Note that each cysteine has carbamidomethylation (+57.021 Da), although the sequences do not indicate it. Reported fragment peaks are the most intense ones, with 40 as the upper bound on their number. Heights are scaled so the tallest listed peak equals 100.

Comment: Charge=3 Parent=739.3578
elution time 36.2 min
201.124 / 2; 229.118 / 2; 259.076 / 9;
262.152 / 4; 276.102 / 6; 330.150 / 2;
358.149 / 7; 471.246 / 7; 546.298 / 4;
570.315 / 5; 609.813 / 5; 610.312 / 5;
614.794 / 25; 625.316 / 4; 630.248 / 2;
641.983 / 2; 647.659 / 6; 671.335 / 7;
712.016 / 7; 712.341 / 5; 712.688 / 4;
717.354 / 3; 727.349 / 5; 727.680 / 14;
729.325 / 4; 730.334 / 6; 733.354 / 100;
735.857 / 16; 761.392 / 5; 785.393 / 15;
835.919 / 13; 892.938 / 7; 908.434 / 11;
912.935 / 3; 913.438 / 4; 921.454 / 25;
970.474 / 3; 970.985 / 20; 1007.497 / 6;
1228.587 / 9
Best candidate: QM[Oxidation]VGNTVELPEEENTPEKR
Chance of being right: 90%
Not ruled out: none found
Mods: oxidation on M2
Elemental formula: C91H150N26O36S
Monoisotopic mass: 2215.0427 Da
Precursor mass error: +4.0 ppm
Share of listed intensity explained: 74%
Backbone bonds with an ion: 8 of 18
Source protein: Neuronal calcium sensor 1 (NCS1, P62166)
Position in protein: 130-148
Stretches of unproven order: Q1-M2, P10-R19
Interpreted peaks:
  733.354 precursor-H2O^3
  614.794 y10^2
  921.454 y16^2
  970.985 y17^2
  735.857 y12^2
  785.393 y13^2
  835.919 y14^2
  259.076 b2-NH3
  1228.587 y10
  671.335 y11^2
  358.149 b3-NH3
  892.938 y15^2
  276.102 b2
  647.659 y17^3
  727.349 y12-NH3^2
  729.325 b7-NH3
  913.438 y16-NH3^2 13C
  912.935 y16-NH3^2
  970.474 b9-H2O
  229.118 VE internal
  201.124 TV internal
  630.248 b6-NH3

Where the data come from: Sample origin: Homo sapiens. Ion dissociation was performed by HCD.